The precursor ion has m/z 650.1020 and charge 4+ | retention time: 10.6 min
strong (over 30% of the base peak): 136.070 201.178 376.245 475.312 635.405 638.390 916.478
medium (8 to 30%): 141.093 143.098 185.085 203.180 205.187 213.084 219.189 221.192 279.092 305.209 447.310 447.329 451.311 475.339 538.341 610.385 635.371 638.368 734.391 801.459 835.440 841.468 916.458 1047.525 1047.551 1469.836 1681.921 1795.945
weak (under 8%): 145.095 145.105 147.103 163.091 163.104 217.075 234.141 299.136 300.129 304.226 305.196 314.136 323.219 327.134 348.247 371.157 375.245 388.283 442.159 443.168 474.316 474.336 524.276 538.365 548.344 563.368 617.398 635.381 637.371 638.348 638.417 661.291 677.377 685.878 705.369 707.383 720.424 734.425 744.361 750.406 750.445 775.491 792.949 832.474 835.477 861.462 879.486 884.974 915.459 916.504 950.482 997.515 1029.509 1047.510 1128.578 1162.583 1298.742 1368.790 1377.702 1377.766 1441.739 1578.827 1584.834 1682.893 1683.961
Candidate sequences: {"(itraq8)-AVYYDPDTGK(itraq8)EDPSK(itraq8)": 0.99}
Modified residues: an iTRAQ 8-plex tag on the N-terminus, an iTRAQ 8-plex tag on K10 and an iTRAQ 8-plex tag on K15; Molecular formula: C95[13C]21H181N26[15N]3O37; Calculated monoisotopic mass: 2596.3789 Da; Intensity explained: 44%; Bond coverage: 13 of 14; Measured neutral mass: 2596.379 Da; Residues whose order the peaks leave open: G9-K10
Assignments: [(314.136, "internal PDT"), (327.134, "internal YY"), (371.157, "internal PDTG"), (376.245, "b1"), (447.329, "a2"), (451.311, "y1"), (475.312, "b2"), (538.341, "y2"), (610.385, "a3"), (617.398, "y3-H2O"), (635.405, "y3"), (638.390, "b3"), (677.377, "internal K(itraq8)ED"), (720.424, "internal TGK(itraq8)E"), (750.445, "y4"), (792.949, "y9++"), (801.459, "b4"), (832.474, "y10-H2O++"), (841.468, "y10++"), (861.462, "y5-H2O"), (879.486, "y5"), (916.478, "b5"), (1368.790, "y7"), (1469.836, "y8"), (1681.921, "y10")]

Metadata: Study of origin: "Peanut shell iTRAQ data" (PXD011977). The specimen is from Arachis hypogaea. The protease used was trypsin. The instrument used was TripleTOF 5600.